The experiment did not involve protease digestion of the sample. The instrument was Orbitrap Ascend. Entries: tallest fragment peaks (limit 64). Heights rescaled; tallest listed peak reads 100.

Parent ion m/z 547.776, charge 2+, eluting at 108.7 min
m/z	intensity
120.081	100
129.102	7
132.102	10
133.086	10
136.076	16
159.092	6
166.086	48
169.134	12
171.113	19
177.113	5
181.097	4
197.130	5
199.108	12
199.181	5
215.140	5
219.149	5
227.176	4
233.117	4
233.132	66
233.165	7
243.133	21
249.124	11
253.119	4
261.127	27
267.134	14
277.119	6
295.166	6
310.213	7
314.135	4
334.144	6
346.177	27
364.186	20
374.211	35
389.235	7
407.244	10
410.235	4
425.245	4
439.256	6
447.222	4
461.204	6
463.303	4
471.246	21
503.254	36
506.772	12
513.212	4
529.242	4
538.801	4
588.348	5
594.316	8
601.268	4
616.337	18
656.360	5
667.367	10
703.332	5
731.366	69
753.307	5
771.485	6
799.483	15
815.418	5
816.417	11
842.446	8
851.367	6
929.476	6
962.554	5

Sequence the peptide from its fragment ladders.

Precursor m/z 547.776 at 2+ works out to 1093.537 Da neutral mass.

Stepping through the y ions from the C-terminus, beginning from water plus a proton (19.018):
y1 166.086: +147.068 = F
y2 267.134: +101.048 = T
y3 364.186: +97.052 = P
Mass difference, last y ion to MH+: 730.36 = a stretch that the mass alone does not identify

Reading the b ions from the N-terminus, with a proton (1.007) as the start:
b2 261.127: +260.120 = a gap, perhaps L/I + M(+15.99), or P + Y
b3 374.211: +113.084 = L/I
b4 503.254: +129.043 = E
b5 616.337: +113.083 = L/I
b6 731.366: +115.029 = D
Difference between MH+ less water and the last b ion: 345.17 = a stretch that the mass alone does not identify

Reading, N- to C-terminus: <gap 260.120>LELDPTF (unresolved stretches are given as masses). Any L could be I.

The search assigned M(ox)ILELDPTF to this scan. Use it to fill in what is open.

- M(ox)I: calculated 260.119, observed 260.120
Whole peptide: calculated 1093.537 Da, measured 1093.537.

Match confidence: very strong, 99%
Fragment annotation: 166.09: y1, 267.13: y2, 364.19: y3, 261.13: b2, 374.21: b3, 503.25: b4, 616.34: b5, 731.37: b6, 249.12: y2-H2O, 346.18: y3-H2O, 461.20: y4-H2O, 703.33: y6-H2O, 816.42: y7-H2O, 197.13: b2-CH4SO, 310.21: b3-CH4SO, 439.26: b4-CH4SO, 667.37: b6-CH4SO, 233.13: a2, 588.35: a5, 171.11: internal PT-CO, 181.10: internal PT-H2O, 199.11: internal PT, 199.18: internal IL-CO, 215.14: internal LE-CO, 227.18: internal IL, 243.13: internal LE, 314.14: internal DPT, 471.25: internal LELD, 120.08: immonium F